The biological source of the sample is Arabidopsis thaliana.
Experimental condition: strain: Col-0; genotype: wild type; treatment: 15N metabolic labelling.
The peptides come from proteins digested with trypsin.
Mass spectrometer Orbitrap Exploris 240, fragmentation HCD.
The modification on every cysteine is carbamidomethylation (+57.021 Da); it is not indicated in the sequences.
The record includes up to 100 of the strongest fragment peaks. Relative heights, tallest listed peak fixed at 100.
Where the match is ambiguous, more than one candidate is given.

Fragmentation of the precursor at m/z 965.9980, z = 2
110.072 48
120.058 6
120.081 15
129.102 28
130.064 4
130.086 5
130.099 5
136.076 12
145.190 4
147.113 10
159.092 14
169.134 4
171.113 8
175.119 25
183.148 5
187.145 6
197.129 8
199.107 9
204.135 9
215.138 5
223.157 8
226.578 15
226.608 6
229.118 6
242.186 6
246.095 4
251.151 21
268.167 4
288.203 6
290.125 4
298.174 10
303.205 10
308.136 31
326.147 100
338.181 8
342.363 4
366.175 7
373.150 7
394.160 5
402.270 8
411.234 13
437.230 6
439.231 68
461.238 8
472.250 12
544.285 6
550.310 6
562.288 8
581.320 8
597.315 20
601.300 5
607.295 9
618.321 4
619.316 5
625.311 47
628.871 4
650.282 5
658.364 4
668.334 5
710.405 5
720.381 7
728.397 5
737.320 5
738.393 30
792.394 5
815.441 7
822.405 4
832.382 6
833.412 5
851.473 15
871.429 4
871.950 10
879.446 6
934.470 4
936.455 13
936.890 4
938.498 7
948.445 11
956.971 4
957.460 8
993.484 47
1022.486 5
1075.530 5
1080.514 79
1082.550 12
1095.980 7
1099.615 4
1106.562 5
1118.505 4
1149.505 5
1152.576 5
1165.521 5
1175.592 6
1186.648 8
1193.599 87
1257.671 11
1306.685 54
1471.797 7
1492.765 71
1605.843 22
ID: TSHLWILSGGSCGSSLIR
Confidence in the match: confident
PTMs: only the fixed ones
Chemical formula: C83H135N25O26S
Monoisotopic mass: 1929.9731 Da
Precursor error: +4.3 ppm
Explained intensity: 66%
Bonds covered: 12 of 17
Source protein: DNA-directed RNA polymerase subunit beta'' (rpoC2, P56764)
Location: 473-490
Organism: Arabidopsis thaliana
Measured neutral mass: 1929.981 Da
Labelled peaks:
110.072	imm(H)
159.092	imm(W)
175.119	y1
223.157	int(HL-CO)
251.151	int(HL)
288.203	y2
308.136	b3-H2O
326.147	b3
338.181	int(SHL)
411.234	a4
437.230	int(HLW)
439.231	b4
597.315	a5
607.295	b5-H2O
625.311	b5
710.405	a6
720.381	b6-H2O
738.393	b6
792.394	y7
822.405	b16²⁺
851.473	b7
871.950	y16²⁺
879.446	y8
936.455	y9
938.498	b8
993.484	y10
1080.514	y11
1175.592	y12-H2O
1193.599	y12
1306.685	y13
1492.765	y14
1605.843	y15